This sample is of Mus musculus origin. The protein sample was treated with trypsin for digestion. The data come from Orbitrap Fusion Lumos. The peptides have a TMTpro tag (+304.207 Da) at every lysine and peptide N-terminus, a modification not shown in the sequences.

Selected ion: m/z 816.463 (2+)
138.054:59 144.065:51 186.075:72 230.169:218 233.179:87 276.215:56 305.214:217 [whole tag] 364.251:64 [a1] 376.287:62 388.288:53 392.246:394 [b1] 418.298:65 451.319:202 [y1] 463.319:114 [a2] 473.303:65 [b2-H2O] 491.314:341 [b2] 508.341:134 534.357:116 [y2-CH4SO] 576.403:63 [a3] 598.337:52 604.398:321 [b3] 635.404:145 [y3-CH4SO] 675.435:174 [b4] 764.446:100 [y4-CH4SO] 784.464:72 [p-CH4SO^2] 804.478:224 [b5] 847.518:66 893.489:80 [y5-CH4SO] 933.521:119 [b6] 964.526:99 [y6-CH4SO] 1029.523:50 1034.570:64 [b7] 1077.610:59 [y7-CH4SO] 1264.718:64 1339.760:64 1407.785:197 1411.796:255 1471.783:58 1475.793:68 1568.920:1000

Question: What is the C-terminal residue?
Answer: Residue: lysine (K).

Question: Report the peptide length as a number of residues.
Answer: It has 9 residues.

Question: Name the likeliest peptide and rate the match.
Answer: SVIAEETM[Oxidation]K
ID confidence: 99%

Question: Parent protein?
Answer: Solute carrier organic anion transporter family member 2A1 (Slco2a1, Q9EPT5), residues 289 to 297.

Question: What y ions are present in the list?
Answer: y1.

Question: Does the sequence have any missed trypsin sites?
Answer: Zero.

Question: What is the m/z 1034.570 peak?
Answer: The peak at m/z 1034.570 belongs to b7, i.e. the first 7 residues (SVIAEET), charge 1+.